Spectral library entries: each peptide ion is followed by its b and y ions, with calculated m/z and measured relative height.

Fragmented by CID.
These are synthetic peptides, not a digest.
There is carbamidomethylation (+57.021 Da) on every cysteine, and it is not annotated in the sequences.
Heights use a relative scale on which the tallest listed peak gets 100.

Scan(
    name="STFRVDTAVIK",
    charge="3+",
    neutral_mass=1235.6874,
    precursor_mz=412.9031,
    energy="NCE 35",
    x=[147.113, 180.136, 189.087, 215.655, 246.632, 260.197, 266.179, 296.166, 323.692, 336.155, 353.680, 359.265, 373.226, 404.203, 430.302, 439.722, 451.277, 489.256, 492.257, 524.811, 531.350, 545.798, 575.335, 591.325, 646.377, 706.352, 745.445, 807.400, 878.437, 901.547, 977.505],
    h=[1, 1, 9, 1, 1, 1, 1, 1, 1, 1, 2, 2, 1, 2, 2, 1, 3, 1, 1, 100, 3, 1, 5, 1, 1, 1, 1, 1, 1, 1, 1],
    label=["y1", "y3++", "b2", "y4++", "b4++", "y2", "y5++", "b5++", "y6++", "b3", "b6++", "y3", "y7++", "b7++", "y4", "b8++", "y8++", "b9++", "b4", "y9++", "y5", "b10++", "y10++", "b5", "y6", "b6", "y7", "b7", "b8", "y8", "b9"]
)

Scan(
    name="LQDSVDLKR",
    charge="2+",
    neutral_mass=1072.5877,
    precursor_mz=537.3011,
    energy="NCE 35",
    x=[175.119, 242.150, 266.166, 303.214, 315.700, 357.177, 359.216, 416.298, 416.730, 444.209, 480.759, 531.325, 543.277, 630.393, 658.304, 717.425, 771.388, 832.452, 899.483, 960.511],
    h=[4, 19, 1, 3, 1, 14, 2, 24, 24, 3, 15, 16, 1, 10, 8, 33, 2, 100, 2, 2],
    label=["y1", "b2", "y4++", "y2", "y5++", "b3", "y6++", "y3", "y7++", "b4", "y8++", "y4", "b5", "y5", "b6", "y6", "b7", "y7", "b8", "y8"]
)

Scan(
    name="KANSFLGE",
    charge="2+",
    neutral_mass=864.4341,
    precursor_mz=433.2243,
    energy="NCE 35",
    x=[148.060, 200.139, 201.111, 205.082, 274.645, 314.182, 318.166, 331.187, 359.698, 401.214, 465.234, 548.283, 552.266, 661.367, 666.309, 718.388, 737.346],
    h=[14, 1, 1, 50, 1, 7, 15, 2, 3, 8, 8, 19, 9, 100, 3, 33, 1],
    label=["y1", "b2", "b4++", "y2", "b5++", "b3", "y3", "b6++", "b7++", "b4", "y4", "b5", "y5", "b6", "y6", "b7", "y7"]
)